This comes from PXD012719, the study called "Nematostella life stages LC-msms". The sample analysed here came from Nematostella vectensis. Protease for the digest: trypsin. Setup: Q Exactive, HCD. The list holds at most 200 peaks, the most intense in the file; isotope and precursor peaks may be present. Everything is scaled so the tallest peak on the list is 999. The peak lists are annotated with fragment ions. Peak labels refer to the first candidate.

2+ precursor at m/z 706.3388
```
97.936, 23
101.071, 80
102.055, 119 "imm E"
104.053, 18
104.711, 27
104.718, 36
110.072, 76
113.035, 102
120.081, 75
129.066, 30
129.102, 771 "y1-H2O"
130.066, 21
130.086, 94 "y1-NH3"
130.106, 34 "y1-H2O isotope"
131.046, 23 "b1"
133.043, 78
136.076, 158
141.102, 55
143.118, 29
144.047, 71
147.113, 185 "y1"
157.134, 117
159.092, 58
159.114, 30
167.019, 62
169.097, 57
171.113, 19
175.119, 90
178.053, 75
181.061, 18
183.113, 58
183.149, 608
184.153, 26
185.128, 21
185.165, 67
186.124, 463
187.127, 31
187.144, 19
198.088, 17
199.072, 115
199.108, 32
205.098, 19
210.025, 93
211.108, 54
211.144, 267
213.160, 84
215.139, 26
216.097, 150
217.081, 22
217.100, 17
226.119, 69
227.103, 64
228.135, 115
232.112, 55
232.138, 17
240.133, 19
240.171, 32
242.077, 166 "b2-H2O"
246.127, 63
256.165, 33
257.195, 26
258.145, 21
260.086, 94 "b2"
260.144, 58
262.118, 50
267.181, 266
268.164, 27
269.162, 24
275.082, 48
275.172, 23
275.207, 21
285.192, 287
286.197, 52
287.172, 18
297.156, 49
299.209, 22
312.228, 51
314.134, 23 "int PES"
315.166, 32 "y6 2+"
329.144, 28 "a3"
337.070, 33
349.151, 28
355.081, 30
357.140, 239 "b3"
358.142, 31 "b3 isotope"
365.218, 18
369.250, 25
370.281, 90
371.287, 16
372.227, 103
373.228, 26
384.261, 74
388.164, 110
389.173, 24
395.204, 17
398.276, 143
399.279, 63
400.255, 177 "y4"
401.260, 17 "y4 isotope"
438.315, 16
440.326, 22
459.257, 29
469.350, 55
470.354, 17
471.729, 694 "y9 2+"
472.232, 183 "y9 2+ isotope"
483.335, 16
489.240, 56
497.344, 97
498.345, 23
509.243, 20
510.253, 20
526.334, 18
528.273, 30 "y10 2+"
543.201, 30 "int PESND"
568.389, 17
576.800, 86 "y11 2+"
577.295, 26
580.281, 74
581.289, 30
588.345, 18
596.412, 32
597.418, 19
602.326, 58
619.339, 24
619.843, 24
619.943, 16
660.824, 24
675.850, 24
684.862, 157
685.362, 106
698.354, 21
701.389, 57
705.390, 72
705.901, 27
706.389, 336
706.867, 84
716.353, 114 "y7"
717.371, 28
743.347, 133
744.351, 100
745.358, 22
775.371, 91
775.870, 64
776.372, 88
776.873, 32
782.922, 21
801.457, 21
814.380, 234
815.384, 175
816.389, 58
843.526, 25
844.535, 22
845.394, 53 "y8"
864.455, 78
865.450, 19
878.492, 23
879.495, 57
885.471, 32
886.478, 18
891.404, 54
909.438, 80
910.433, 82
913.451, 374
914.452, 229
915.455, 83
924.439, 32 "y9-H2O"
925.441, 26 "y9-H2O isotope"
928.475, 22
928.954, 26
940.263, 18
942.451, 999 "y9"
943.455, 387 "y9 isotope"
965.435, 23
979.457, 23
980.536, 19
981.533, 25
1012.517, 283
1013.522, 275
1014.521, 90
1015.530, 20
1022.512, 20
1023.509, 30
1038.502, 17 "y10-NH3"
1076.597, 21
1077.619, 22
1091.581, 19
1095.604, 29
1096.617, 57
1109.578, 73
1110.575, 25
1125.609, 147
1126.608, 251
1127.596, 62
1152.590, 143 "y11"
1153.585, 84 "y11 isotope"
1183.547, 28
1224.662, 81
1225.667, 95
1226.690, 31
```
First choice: (carb)-SEPLPESNDGPVK [strong, 85%]
Theoretical neutral mass: 1410.6627 Da | Mass error: +0.3 ppm | Share of listed intensity explained: 30% | Bonds covered: 9 of 12 | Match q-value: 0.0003 | Protein: Protein disulfide-isomerase (NEMVEDRAFT_v1g218982, A7SXD7) | Protein positions: 352-364 | Neutral mass: 1410.663 Da